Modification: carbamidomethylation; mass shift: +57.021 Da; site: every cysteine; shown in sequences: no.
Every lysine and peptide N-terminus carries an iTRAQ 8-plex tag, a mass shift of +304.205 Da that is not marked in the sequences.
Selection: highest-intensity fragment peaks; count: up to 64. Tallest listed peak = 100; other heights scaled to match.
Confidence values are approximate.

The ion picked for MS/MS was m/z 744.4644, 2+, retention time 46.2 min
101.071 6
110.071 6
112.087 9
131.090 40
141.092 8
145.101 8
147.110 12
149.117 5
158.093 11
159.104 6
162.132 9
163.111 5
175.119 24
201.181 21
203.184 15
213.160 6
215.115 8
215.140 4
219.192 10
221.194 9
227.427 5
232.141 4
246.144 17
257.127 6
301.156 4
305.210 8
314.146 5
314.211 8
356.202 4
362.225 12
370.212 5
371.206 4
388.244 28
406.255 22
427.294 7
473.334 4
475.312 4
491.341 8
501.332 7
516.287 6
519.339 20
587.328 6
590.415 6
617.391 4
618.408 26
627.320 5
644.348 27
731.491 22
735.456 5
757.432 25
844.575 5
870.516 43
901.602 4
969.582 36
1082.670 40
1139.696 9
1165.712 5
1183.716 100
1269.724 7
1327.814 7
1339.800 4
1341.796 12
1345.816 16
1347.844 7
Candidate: TLVLIGAQGVGR
P(correct): 0.99
Mods: only the fixed ones
Share of listed intensity explained: 48%
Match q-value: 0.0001
Measured neutral mass: 1486.914 Da
Identified fragments: 870.516 (y9), 1082.670 (y11), 969.582 (y10), 644.348 (y7), 618.408 (b3), 757.432 (y8), 175.119 (y1), 731.491 (b4), 406.255 (b1), 519.339 (b2), 158.093 (y1-NH3), 112.087 (immonium R-NH3), 1139.696 (b9-H2O), 215.115 (y2-NH3), 501.332 (b2-H2O), 590.415 (a3), 587.328 (y6), 101.071 (immonium Q), 213.160 (int LV), 516.287 (y5), 627.320 (y7-NH3), 844.575 (b5), 735.456 (p-H2O++), 370.212 (int IGAQ), 314.146 (int GAQG), 371.206 (y4-NH3), 901.602 (b6), 232.141 (y2)

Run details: The sample analysed here came from Capra hircus. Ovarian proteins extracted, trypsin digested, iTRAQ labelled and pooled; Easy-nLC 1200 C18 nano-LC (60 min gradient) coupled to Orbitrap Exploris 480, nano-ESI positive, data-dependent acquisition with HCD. Sample conditions: strain: Anhui white goat; material: ovary; itraq mix: prepubertal and pubertal ovaries. Proteins were digested with trypsin.